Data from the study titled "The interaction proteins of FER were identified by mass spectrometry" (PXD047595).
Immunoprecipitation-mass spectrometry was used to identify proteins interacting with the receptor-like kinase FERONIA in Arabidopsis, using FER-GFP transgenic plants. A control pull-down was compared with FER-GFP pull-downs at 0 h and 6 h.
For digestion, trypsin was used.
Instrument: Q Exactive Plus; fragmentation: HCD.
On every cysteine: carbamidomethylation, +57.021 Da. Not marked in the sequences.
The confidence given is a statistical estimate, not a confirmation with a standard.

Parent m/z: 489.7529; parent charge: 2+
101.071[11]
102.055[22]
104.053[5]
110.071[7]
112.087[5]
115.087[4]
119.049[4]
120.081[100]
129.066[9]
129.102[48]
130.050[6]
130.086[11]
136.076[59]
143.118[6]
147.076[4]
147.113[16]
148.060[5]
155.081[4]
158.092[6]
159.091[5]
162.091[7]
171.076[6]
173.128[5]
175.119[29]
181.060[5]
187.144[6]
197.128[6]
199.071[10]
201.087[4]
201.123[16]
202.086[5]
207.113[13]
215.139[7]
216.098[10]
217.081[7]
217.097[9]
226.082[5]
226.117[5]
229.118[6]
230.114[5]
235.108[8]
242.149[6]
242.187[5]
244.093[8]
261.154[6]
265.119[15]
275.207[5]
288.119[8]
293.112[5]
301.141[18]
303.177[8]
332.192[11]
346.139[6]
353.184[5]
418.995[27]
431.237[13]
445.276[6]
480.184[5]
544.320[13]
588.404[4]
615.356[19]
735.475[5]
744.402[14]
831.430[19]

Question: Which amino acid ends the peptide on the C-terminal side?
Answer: Residue: arginine (R).

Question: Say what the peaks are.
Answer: 175.12 (y1 +R); 303.18 (y3 +AG); 431.24 (y4 +Q); 544.32 (y5 +L); 615.36 (y6 +A); 744.40 (y7 +E); 831.43 (y8 +S); 235.11 (b2 +FS); 158.09 (y1-NH3); 217.10 (b2-H2O); 346.14 (b3-H2O); 207.11 (a2); 288.12 (int. SEA); 101.07 (immonium Q); 102.06 (immonium E); 112.09 (immonium R-NH3); 120.08 (immonium F)

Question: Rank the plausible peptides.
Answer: FSEALQAGR
Probability correct: 99%

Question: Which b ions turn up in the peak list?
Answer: b2.

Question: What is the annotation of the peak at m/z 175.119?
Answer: At m/z 175.119 the ion is y1, which denotes the last residue (R), charge 1+.